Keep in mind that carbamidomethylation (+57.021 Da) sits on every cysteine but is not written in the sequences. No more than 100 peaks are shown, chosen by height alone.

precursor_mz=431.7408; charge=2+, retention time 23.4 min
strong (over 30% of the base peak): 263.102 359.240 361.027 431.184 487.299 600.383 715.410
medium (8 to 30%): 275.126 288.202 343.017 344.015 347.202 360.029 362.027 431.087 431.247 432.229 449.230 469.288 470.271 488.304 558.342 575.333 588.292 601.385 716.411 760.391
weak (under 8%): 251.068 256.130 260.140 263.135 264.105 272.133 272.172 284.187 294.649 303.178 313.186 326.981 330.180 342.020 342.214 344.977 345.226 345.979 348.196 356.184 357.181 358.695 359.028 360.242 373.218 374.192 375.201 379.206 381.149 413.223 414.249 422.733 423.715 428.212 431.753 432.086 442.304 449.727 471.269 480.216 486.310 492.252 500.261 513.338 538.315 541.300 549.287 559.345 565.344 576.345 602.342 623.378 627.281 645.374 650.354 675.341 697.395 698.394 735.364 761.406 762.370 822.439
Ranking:
1. FDLQALR | 99%
PTMs: none; Chemical formula: C39H63N11O11; Calculated monoisotopic mass: 861.4709 Da; Mass error: -4.4 ppm; Explained intensity: 51%; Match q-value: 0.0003; Measured neutral mass: 861.467 Da
Annotation: 263.102: b2; 264.105: b2 iso1; 288.202: y2; 313.186: internal LQA; 342.214: y3-NH3; 359.240: y3; 360.242: y3 iso1; 422.733: prec-H2O 2+; 428.212: internal DLQA; 469.288: y4-H2O; 470.271: y4-NH3; 487.299: y4; 488.304: y4 iso1; 600.383: y5; 601.385: y5 iso1; 697.395: y6-H2O; 715.410: y6; 716.411: y6 iso1
Likely also present: KVTLALVTHDAGGLTAR (4+), giving 347.202: y3; 442.304: b4; 513.338: b5; 760.391: y8

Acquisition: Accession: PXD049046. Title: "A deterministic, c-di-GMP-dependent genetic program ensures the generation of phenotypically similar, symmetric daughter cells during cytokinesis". Sample source (organism): Myxococcus xanthus. The sample: material: cells; treatment: biotin 100 µM and cephalexin 35 µg/ml; time: 4 h; medium: 1% CTT liquid medium; extract: streptavidin enrichment of biotinylated proteins, on-bead tryptic digest. Proteins were proteolysed with trypsin. The fragmentation method was HCD, and the measurements were made on Orbitrap Exploris 480.